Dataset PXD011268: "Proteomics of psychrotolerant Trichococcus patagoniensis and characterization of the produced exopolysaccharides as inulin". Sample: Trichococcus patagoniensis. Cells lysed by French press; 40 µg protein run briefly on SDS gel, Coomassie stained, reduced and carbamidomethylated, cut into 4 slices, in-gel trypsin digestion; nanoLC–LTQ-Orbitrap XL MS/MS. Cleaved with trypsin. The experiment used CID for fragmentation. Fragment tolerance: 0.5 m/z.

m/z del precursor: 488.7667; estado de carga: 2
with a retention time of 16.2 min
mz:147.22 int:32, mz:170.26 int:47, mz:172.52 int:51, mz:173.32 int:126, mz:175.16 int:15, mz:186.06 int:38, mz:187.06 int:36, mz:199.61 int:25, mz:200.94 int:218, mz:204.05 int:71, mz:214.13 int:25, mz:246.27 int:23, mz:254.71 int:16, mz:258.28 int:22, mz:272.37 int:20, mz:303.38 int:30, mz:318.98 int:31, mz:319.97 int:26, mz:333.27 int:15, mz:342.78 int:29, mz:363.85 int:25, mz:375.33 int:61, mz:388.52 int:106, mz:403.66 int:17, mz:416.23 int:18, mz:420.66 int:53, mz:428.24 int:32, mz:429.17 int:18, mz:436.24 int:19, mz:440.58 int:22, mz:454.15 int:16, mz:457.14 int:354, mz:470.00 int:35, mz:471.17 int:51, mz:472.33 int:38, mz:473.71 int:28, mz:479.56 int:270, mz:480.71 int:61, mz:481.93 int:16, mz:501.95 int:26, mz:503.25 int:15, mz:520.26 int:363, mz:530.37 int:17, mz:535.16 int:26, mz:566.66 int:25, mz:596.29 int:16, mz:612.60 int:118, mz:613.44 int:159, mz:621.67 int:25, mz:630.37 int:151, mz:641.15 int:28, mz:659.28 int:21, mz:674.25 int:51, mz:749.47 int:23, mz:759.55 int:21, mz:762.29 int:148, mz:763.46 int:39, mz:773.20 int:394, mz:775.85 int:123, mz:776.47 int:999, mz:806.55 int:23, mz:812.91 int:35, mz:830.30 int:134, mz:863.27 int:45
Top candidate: SIYRPGVGQ
Match probability: 0.99
Monoisotopic mass: 975.5138 Da
Precursor error: +5.2 ppm
Bond coverage: 6 of 8
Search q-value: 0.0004
From protein: NADH:ubiquinone reductase (non-electrogenic) (C8U37_11119, A0A2T5IJB6)
Position in protein: 614-622
Protein's organism: Trichococcus patagoniensis
Neutral mass: 975.519 Da
Stretches of unproven order: S1-I2, P5-G6
Peak identities: y7 776.47, b7 773.20, b4 520.26, y5 457.14, precursor-H2O++ 479.56, b2 200.94, y6 613.44, b8 830.30, y7++ 388.52, y2 204.05, b6 674.25, y2-H2O 186.06